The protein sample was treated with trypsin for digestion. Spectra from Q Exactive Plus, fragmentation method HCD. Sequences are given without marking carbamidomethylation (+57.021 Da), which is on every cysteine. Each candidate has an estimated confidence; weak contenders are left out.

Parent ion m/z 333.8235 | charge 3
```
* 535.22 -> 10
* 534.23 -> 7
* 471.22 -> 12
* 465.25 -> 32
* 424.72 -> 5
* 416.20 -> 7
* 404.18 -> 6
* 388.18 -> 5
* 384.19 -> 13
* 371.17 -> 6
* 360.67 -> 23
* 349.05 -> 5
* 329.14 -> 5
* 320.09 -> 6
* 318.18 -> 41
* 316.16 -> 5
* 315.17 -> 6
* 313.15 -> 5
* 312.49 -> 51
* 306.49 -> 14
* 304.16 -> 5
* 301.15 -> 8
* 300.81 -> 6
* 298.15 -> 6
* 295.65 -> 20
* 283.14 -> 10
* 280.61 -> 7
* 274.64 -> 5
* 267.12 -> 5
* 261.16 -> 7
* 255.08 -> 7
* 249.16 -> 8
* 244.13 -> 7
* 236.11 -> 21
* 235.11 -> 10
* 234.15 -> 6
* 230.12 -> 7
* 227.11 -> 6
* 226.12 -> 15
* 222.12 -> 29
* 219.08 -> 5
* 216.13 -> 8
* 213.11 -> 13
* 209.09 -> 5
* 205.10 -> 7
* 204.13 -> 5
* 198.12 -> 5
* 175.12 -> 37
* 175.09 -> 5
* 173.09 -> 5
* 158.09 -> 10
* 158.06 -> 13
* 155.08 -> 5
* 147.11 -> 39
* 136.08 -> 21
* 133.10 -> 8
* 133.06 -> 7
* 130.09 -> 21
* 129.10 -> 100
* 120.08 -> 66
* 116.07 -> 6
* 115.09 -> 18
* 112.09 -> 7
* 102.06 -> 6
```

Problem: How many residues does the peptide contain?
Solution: 9 residues.

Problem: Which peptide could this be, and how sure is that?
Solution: SKDGM(+15.99)FGNK - 99%

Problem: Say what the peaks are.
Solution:
F immonium 120.08
y1-H2O+ 129.10
y1-NH3+ 130.09
y1+ 147.11
b2-H2O+ 198.12
b2+ 216.13
y2-NH3+ 244.13
y2+ 261.16
y3-NH3+ 301.15
p-CH4SO+++ 312.49
b3-H2O+ 313.15
y3+ 318.18
internal-DGM(+15.99) 320.09
b4+ 388.18
y4+ 465.25
b5-CH4SO+ 471.22
b5+ 535.22

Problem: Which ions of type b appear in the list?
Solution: b2, b4 and b5.

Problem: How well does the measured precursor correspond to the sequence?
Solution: m/z (calc) = 333.8237; error = -0.5 ppm.

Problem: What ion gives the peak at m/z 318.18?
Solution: Assignment for m/z 318.18: y3+, i.e. the last 3 residues (GNK), charge 1+.